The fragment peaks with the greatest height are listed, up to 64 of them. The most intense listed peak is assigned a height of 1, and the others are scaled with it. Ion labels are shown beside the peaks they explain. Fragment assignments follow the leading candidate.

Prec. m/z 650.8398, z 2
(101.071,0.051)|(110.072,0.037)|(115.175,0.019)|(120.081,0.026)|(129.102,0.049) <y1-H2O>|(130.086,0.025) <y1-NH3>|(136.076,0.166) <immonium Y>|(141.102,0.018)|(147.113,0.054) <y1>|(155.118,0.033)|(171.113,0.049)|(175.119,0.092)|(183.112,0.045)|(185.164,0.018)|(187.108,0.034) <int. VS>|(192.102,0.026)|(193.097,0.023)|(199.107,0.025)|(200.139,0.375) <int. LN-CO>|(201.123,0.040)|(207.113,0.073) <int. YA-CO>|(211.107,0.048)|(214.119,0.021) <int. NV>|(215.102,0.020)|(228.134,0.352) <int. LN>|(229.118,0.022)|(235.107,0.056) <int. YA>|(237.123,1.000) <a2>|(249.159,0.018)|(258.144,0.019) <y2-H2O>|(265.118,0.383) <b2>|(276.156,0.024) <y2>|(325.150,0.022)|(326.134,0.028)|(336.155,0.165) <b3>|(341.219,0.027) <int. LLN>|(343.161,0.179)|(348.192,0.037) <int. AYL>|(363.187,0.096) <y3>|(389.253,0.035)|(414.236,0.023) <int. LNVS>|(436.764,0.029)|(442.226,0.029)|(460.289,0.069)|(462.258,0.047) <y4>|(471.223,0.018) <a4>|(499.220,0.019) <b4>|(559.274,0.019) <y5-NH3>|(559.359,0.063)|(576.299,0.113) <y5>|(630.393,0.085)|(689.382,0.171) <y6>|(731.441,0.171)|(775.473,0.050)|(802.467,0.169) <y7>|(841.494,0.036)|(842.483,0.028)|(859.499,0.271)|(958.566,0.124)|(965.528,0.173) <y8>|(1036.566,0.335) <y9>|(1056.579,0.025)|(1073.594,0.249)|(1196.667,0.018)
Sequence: TYAYLLNVSEK (99%)
Mods: none; Formula: C60H93N13O19; Calculated monoisotopic mass: 1299.6711 Da; Precursor mass error: -4.6 ppm; Explained intensity: 66%; Cleavage: one end was not made by the enzyme; Order taken from the database: T1-Y2

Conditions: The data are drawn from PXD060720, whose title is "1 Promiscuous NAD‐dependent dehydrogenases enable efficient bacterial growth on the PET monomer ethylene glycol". Sample from Paracoccus denitrificans SD1. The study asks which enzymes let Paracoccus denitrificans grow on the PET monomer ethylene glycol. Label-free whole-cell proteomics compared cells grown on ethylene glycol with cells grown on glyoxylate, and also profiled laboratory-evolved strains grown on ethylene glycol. Conditions of this sample: material: cells. Peptides were generated by digestion with trypsin. The mass spectrometer used was Orbitrap Exploris 480, with HCD as the fragmentation method.